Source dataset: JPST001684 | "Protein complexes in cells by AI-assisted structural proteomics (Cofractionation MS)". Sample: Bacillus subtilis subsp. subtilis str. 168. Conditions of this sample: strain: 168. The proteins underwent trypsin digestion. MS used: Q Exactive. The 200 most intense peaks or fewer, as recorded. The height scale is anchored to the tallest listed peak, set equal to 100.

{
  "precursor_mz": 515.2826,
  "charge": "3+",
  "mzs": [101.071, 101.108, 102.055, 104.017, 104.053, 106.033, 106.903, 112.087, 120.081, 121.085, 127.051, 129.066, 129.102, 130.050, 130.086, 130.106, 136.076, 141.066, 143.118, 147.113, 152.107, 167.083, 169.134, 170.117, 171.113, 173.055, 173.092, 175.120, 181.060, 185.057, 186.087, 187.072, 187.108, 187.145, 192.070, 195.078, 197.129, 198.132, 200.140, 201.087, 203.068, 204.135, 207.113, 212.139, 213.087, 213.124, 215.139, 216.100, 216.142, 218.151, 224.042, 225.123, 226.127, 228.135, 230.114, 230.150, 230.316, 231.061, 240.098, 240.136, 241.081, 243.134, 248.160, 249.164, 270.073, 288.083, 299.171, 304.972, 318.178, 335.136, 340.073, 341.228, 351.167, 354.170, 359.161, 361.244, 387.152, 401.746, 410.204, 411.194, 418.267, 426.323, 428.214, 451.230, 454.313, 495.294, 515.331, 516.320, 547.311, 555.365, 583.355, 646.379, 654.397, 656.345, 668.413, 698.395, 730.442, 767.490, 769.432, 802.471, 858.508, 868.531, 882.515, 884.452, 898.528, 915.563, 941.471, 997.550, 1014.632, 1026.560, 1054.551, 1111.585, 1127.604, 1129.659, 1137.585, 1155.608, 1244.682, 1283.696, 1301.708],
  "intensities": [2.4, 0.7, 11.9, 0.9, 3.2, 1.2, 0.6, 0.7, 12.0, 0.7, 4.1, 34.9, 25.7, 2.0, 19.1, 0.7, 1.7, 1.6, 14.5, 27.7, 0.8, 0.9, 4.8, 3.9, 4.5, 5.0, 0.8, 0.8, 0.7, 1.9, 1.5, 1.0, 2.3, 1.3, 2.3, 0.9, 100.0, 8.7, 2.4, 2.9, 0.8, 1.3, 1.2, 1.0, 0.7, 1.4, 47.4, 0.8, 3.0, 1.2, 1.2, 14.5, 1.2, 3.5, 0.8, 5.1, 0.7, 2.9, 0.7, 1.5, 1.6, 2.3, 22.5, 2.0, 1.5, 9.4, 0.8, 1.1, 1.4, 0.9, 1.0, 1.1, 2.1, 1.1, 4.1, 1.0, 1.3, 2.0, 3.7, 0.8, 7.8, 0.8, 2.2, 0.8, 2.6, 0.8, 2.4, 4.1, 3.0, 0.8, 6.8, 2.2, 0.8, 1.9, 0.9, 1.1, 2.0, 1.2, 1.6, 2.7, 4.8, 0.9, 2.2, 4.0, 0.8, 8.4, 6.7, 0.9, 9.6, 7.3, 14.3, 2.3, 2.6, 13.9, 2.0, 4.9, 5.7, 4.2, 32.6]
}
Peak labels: 147.113 -> y1, 248.160 -> y2, 361.244 -> y3, 418.267 -> y4, 547.311 -> y5, 646.379 -> y6, 401.746 -> y7^2, 915.563 -> y8, 1014.632 -> y9, 1129.659 -> y10, 1244.682 -> y11, 1301.708 -> y12, 243.134 -> b2, 129.102 -> y1-H2O, 130.086 -> y1-NH3, 230.150 -> y2-H2O, 1283.696 -> y12-H2O, 225.123 -> b2-H2O, 102.055 -> a1, 215.139 -> a2, 143.118 -> internal-IG-CO, 171.113 -> internal-IG, 173.055 -> internal-GN[Deamidated], 187.072 -> internal-EG, 203.068 -> internal-N[Deamidated]D-CO, 231.061 -> internal-N[Deamidated]D, 288.083 -> internal-GN[Deamidated]D, 387.152 -> internal-GN[Deamidated]DV, 101.108 -> immonium K, 112.087 -> immonium R-NH3, 130.106 -> y1-H2O+i, 216.142 -> a2+i, 226.127 -> b2-H2O+i, 249.164 -> y2+i
First choice: EIGN[Deamidated]DVLRVEGLTK - secure, 98%
Chemical formula: C66H114N18O24 | Monoisotopic mass: 1542.8253 Da | Share of listed intensity explained: 49% | Protein: Uncharacterized ABC transporter ATP-binding protein YkpA (ykpA, O31716) | Taxon: Bacillus subtilis | Precursor neutral mass: 1542.826 Da